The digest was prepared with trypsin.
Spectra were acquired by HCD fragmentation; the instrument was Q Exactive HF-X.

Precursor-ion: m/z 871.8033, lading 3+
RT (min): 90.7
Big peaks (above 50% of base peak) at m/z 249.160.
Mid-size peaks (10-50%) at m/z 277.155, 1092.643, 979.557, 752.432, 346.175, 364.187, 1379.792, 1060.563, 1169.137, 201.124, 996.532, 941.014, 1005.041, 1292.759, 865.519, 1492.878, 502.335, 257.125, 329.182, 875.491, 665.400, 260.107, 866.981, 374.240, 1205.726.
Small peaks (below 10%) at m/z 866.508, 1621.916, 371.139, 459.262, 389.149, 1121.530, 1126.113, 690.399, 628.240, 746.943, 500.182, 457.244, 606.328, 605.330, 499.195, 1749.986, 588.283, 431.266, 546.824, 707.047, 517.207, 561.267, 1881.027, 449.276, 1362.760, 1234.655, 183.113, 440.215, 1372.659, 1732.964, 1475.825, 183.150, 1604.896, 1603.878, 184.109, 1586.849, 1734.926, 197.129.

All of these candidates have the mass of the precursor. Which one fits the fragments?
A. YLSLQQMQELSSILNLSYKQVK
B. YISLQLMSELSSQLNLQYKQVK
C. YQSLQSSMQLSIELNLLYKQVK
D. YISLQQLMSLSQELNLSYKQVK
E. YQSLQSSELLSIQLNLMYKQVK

Option A, YLSLQQMQELSSILNLSYKQVK. For the b and y ions, the match counts are 25 for A, 8 for B, 3 for C, 15 for D and 3 for E.

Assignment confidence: 0.99
Marked peaks:
  183.11 LS-H2O internal
  201.12 LS internal
  249.16 a2
  257.13 QQ internal
  260.11 QM internal
  277.16 b2
  329.18 SLQ internal
  346.18 b3-H2O
  364.19 b3
  371.14 MQE-H2O internal
  374.24 y3
  389.15 MQE internal
  457.24 SLQQ internal
  459.26 b4-H2O
  502.34 y4
  517.21 QMQE internal
  546.82 y9++
  605.33 b5
  665.40 y5
  690.40 y12++
  746.94 y13++
  752.43 y6
  865.52 y7
  866.98 y15-NH3++
  875.49 y15++
  941.01 y16++
  979.56 y8
  996.53 y17-NH3++
  1005.04 y17++
  1060.56 y18-NH3++
  1092.64 y9
  1121.53 b9
  1169.14 y20++
  1205.73 y10
  1292.76 y11
  1362.76 y12-NH3
  1379.79 y12
  1492.88 y13
  1604.90 y14-NH3
  1621.92 y14
  1732.96 y15-NH3
  1749.99 y15
  1881.03 y16